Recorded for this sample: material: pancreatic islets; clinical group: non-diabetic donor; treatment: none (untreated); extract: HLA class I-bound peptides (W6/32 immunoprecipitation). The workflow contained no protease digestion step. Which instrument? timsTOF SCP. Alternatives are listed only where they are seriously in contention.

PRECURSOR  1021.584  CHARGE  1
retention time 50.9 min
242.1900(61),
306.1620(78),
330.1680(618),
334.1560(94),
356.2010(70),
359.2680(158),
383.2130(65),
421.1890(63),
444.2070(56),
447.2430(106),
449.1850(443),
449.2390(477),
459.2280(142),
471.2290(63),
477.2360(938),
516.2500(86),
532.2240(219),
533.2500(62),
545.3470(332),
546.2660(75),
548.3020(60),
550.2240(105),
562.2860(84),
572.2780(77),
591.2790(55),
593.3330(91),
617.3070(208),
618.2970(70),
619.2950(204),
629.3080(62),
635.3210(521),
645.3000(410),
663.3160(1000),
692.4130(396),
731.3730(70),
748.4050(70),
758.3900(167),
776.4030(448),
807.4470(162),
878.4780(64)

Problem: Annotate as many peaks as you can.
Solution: 359.2680 [y3+ +LKV], 545.3470 [y4+ +W], 692.4130 [y5+ +F], 807.4470 [y6+ +D], 330.1680 [b3+ +TID], 477.2360 [b4+ +F], 663.3160 [b5+ +W], 776.4030 [b6+ +L], 459.2280 [b4-H2O+], 645.3000 [b5-H2O+], 758.3900 [b6-H2O+], 449.2390 [a4+], 635.3210 [a5+], 748.4050 [a6+], 242.1900 [int. LK], 306.1620 [int. FW-CO], 334.1560 [int. FW], 447.2430 [int. FWL], 449.1850 [int. DFW]

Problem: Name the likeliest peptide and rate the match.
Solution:
1. TIDFWLKV, probability 99%